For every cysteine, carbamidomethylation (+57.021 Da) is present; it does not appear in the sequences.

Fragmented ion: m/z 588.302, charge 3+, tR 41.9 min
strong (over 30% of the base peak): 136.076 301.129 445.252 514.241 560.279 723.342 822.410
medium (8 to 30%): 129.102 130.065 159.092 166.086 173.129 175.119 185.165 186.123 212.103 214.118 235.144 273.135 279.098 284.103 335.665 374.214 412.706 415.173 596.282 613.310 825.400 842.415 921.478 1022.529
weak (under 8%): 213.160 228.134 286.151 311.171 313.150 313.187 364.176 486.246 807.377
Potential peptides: {"NWNVVQTVVYDAAQR": "99%"}
Molecular formula: C78H119N23O24; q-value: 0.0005; From protein: Pyruvate:ferredoxin oxidoreductase and related 2-oxoacid:ferredoxin oxidoreductases, gamma subunit (porG, B5Y9E1); Species: Coprothermobacter proteolyticus; Precursor neutral mass: 1761.884 Da; Order not fixed by the main ion series: N1-W2, A13-Q14
Ions assigned: 723.34 is y6; 822.41 is y7; 445.25 is y4; 560.28 is y5; 136.08 is imm(Y); 301.13 is b2; 514.24 is b4; 273.14 is a2; 415.17 is b3; 613.31 is b5; 175.12 is y1; 374.21 is y3; 1022.53 is y9; 921.48 is y8; 842.42 is b7; 284.10 is b2-NH3; 214.12 is int NV; 159.09 is imm(W); 596.28 is b5-NH3; 186.12 is int NV-CO; 279.10 is int YD; 313.19 is int NVV; 228.13 is int VQ; 486.25 is a4; 286.15 is y2-NH3

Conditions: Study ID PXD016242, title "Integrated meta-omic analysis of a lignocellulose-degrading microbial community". Proteins were cut into peptides with trypsin. Instrument and fragmentation method: Q Exactive, HCD.